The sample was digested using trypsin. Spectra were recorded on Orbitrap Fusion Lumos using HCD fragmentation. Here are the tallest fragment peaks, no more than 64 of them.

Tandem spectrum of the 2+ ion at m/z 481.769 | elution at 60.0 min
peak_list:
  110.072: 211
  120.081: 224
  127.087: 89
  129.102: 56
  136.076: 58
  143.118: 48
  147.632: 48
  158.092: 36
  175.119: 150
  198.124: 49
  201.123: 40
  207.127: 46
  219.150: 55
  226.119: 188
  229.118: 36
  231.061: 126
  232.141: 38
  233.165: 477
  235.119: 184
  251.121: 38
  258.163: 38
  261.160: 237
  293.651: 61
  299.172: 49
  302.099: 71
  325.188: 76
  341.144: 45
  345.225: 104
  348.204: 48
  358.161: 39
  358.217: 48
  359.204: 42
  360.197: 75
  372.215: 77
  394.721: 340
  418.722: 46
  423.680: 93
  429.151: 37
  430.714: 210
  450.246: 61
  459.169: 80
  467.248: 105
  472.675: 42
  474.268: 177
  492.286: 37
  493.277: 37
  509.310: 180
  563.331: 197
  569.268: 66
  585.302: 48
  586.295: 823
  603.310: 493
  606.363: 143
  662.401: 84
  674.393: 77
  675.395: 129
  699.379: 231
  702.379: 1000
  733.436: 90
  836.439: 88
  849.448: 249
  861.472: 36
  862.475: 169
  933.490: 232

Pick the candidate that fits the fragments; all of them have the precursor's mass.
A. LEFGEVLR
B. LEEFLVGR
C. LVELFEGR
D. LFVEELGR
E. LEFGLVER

Answer: D, LFVEELGR. Matched ions (b and y): 2 for A, 3 for B, 3 for C, 8 for D and 2 for E.

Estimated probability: 0.99
Identified fragments:
702.379: y6
603.310: y5
233.165: a2
849.448: y7
261.160: b2
120.081: immonium F
474.268: y4
175.119: y1
345.225: y3
585.302: y5-H2O
358.161: int. VEE
232.141: y2
158.092: y1-NH3
Probably mixed in: DDAVIQFR [z=2] - b2 231.061, b3 302.099, y3 450.246, y4 563.331, y5 662.401, y6 733.436